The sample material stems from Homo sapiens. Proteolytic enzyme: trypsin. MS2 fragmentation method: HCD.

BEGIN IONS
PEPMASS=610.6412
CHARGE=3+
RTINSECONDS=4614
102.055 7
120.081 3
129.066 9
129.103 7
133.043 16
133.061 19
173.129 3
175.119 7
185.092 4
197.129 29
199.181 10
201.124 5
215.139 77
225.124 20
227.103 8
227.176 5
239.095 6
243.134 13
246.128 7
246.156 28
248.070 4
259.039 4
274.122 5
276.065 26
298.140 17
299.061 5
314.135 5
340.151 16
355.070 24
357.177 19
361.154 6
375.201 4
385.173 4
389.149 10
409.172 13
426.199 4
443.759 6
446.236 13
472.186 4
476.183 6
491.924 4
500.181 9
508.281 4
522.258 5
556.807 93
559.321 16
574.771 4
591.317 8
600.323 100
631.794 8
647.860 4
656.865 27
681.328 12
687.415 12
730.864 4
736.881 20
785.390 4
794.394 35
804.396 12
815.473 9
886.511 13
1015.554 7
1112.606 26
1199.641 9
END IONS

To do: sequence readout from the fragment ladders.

Converting the precursor at m/z 610.6412 (3+) to neutral mass gives 1828.902 Da.

y series, C-terminal end first, starting from the mass of water plus a proton (19.018):
y1 175.119: +156.101 = R
y2 246.156: +71.037 = A
y3 375.201: +129.045 = E
y4 446.236: +71.035 = A
y5 559.321: +113.085 = L/I
y6 687.415: +128.094 = K
y7 815.473: +128.058 = Q
y8 886.511: +71.038 = A
y9 1015.554: +129.043 = E
y10 1112.606: +97.052 = P
y11 1199.641: +87.035 = S
From the last y ion to the whole peptide (MH+): 630.27 = a gap, left open

These steps get as far as [630.27]SPEAQKLAEAR, leaving the gaps open. I and L are not distinguished.

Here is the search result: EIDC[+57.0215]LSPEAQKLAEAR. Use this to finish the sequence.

EIDC[+57.0215]L weighs 630.268, for the gap of 630.27.
The whole peptide comes to 1828.899 Da, against 1828.902 measured.

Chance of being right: 99%
Ion assignments: 102.055 is a1, 133.043 is imm. C(cam), 173.129 is internal LS-CO, 175.119 is y1, 185.092 is internal SP, 201.124 is internal LS, 215.139 is a2, 225.124 is b2-H2O, 227.103 is internal PE, 243.134 is b2, 246.128 is internal C[+57.0215]L-CO, 246.156 is y2, 248.070 is internal DC[+57.0215]-CO, 274.122 is internal C[+57.0215]L, 276.065 is internal DC[+57.0215], 298.140 is internal PEA, 314.135 is internal SPE, 340.151 is b3-H2O, 361.154 is internal C[+57.0215]LS, 375.201 is y3, 385.173 is internal SPEA, 389.149 is internal IDC[+57.0215], 426.199 is internal PEAQ, 443.759 is y8^2, 446.236 is y4, 476.183 is internal DC[+57.0215]LS, 500.181 is b4-H2O, 508.281 is y9^2, 556.807 is y10^2, 559.321 is y5, 591.317 is y11-H2O^2, 600.323 is y11^2, 647.860 is y12-H2O^2, 656.865 is y12^2, 687.415 is y6, 736.881 is y13^2, 785.390 is y14-H2O^2, 794.394 is y14^2, 815.473 is y7, 886.511 is y8, 1015.554 is y9, 1112.606 is y10, 1199.641 is y11